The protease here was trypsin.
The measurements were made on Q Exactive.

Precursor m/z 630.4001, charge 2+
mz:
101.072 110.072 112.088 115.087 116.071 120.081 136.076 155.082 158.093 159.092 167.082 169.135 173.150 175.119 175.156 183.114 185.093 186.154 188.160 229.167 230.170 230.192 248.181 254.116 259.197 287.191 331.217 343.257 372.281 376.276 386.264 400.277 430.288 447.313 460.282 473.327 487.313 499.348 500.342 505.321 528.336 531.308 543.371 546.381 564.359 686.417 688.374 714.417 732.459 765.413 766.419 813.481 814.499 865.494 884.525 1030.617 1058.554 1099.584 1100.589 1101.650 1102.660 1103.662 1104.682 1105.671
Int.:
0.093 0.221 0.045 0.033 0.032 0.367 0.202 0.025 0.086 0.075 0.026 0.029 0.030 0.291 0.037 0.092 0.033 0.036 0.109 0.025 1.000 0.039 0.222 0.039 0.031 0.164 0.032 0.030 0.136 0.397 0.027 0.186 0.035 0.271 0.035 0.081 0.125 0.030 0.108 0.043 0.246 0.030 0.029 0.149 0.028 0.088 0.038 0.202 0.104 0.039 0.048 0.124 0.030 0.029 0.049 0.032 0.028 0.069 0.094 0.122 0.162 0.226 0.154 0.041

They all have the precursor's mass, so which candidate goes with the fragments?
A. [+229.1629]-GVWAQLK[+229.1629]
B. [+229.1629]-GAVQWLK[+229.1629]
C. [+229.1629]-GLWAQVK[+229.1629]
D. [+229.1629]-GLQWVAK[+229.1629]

Chosen: D ([+229.1629]-GLQWVAK[+229.1629]). Matched ions (b and y): 5 for A, 4 for B, 5 for C and 11 for D.

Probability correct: 99%
Fragment ions: 230.170 whole tag; 376.276 y1; 447.313 y2; 528.336 b3; 714.417 b4; 400.277 b2; 287.191 b1; 546.381 y3; 372.281 a2; 487.313 y6^2+; 813.481 b5; 500.342 a3; 732.459 y4; 101.072 imm(Q); 686.417 a4; 159.092 imm(W); 884.525 b6; 430.288 y2-NH3; 259.197 a1